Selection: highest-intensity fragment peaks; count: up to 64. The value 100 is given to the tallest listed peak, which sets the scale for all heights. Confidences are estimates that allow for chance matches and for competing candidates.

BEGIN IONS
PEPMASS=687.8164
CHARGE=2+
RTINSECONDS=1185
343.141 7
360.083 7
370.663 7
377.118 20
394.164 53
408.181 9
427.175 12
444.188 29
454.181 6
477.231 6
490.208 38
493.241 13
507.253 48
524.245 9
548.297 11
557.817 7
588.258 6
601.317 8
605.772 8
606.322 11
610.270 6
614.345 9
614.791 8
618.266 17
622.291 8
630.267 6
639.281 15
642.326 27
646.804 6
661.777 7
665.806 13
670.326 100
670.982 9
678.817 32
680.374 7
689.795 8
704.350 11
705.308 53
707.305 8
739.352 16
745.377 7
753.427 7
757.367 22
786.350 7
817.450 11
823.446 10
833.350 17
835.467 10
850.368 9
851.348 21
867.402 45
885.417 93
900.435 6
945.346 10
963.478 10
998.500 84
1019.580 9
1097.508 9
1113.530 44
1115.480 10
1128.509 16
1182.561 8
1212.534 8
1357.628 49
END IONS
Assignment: VM[Oxidation]FLYSQLDNE
Probability: 0.99
Modified residues: oxidation on M2
Formula: C61H91N13O21S
Calculated monoisotopic mass: 1373.6173 Da
Precursor error: +0.7 ppm
Intensity explained: 49%
From protein: Leucine-rich repeat flightless-interacting protein 2 (flap-1, Q8MQ17)
Taxon: Caenorhabditis elegans
Observed mass: 1373.618 Da
Residues the ladder does not order: V1-M2, F3-Y5, N10-E11
Fragment annotation: [(670.326, "b5"), (885.417, "b7"), (998.500, "b8"), (705.308, "y6"), (867.402, "b7-H2O"), (1113.530, "b9"), (490.208, "y4"), (678.817, "precursor-H2O^2"), (757.367, "b6"), (851.348, "y7-NH3"), (618.266, "y5"), (1128.509, "y9"), (739.352, "b6-H2O"), (850.368, "y7-H2O")]

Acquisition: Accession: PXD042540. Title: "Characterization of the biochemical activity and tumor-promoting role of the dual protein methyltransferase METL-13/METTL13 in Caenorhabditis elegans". The sample is from Caenorhabditis elegans. Proteins were subjected to digestion with Glu-C.